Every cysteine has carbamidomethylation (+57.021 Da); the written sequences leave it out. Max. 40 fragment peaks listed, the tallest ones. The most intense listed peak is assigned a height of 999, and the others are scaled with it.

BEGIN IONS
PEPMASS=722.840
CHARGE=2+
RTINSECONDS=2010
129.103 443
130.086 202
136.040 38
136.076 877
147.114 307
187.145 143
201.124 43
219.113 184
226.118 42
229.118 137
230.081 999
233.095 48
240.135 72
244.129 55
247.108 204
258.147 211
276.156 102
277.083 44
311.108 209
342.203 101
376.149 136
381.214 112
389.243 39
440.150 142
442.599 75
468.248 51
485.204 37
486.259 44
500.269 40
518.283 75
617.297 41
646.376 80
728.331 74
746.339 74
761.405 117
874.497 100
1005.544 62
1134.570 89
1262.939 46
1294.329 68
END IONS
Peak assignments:
* 129.10 = y1-18
* 130.09 = y1-17
* 136.08 = imm. Y
* 147.11 = y1
* 201.12 = internal ID-28
* 229.12 = internal ID
* 244.13 = internal DK
* 247.11 = b2-64
* 258.15 = y2-18
* 276.16 = y2
* 311.11 = b2
* 376.15 = b3-64
* 389.24 = y3
* 440.15 = b3
* 486.26 = internal IDKE
* 500.27 = y4-18
* 518.28 = y4
* 646.38 = y5
* 761.41 = y6
* 874.50 = y7
* 1005.54 = y8
* 1134.57 = y9
Candidate: YM(+15.99)EMIDKEIEK (prob. 99%)
Molecular formula: C62H101N13O22S2; Calculated mass: 1443.6626 Da; Bonds covered: 9 of 10; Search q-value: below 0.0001; Protein: Cytoplasmic filament protein A (cfpA, Q9RR47); Order not fixed by the main ion series: Y1-M2

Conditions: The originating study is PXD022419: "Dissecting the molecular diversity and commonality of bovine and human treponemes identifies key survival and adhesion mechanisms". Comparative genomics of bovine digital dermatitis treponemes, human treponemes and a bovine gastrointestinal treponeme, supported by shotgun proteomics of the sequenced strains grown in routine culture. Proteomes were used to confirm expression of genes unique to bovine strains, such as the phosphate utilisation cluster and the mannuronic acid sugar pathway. Protease used: trypsin. Run on Q Exactive.